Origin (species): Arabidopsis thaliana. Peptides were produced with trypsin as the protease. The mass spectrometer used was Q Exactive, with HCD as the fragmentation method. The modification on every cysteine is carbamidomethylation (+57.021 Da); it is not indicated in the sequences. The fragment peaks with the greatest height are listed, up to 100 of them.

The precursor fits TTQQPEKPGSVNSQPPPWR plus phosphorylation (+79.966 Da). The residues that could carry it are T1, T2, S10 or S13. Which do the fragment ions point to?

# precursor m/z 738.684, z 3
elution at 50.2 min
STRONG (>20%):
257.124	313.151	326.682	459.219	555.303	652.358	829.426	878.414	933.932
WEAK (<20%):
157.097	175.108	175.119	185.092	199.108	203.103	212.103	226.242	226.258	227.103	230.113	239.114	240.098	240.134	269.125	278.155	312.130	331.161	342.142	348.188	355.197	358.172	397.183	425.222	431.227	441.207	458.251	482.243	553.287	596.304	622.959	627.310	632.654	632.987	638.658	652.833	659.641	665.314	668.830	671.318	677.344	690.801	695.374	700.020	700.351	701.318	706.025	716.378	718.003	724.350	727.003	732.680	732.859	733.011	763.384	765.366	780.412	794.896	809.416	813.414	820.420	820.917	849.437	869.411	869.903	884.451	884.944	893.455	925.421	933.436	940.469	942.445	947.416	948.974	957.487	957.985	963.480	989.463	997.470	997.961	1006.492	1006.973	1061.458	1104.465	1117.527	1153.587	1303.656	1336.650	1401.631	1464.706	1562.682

The signal assigned to y7+ at 947.416, y8+ at 1061.458 and b11+ at 1153.587 is compatible with S13 and not with S10. When tested against b2+ at 203.103, b4+ at 459.219 and y15++ at 878.414, the placement at S13 holds and the placement at T2 does not. There is a fit between b2+ at 203.103, b4+ at 459.219 and y15++ at 878.414 and S13, and none between b2+ at 203.103, b4+ at 459.219 and y15++ at 878.414 and T1. The modification is located at S13, i.e. TTQQPEKPGSVNS[Phospho]QPPPWR.

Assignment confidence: 99%
Peak assignments: 175.119 y1+; 458.251 y3+; 555.303 y4+; 278.155 y4++; 652.358 y5+; 326.682 y5++; 780.412 y6+; 947.416 y7+; 1061.458 y8+; 1401.631 y12+; 701.318 y12++; 765.366 y13++; 878.414 y15++; 942.445 y16++; 671.318 y17+++; 203.103 b2+; 331.161 b3+; 459.219 b4+; 813.414 b7+; 1153.587 b11+; 1562.682 b14+; 763.384 y6-NH3+; 849.437 y7-H3PO4+; 425.222 y7-H3PO4++; 963.480 y8-H3PO4+; 482.243 y8-H3PO4++; 1303.656 y12-H3PO4+; 716.378 y13-H3PO4++; 829.426 y15-H3PO4++; 869.411 y15-H2O++; 893.455 y16-H3PO4++; 933.436 y16-H2O++; 933.932 y16-NH3++; 957.487 y17-H3PO4++; 997.470 y17-H2O++; 997.961 y17-NH3++; 185.092 b2-H2O+; 313.151 b3-H2O+; 441.207 b4-H2O+; 1336.650 b13-H3PO4+; 668.830 b13-H3PO4++; 1464.706 b14-H3PO4+; 732.859 b14-H3PO4++; 175.108 a2+; 431.227 a4+; 706.025 p-H3PO4+++; 732.680 p-H2O+++; 733.011 p-NH3+++; 199.108 PE-CO internal; 212.103 TQ-H2O internal; 227.103 PE internal; 230.113 TQ internal; 257.124 QQ internal; 355.197 PEK internal; 358.172 TQQ internal; 596.304 PEKPGS internal; 957.985 y17-H3PO4++ isotope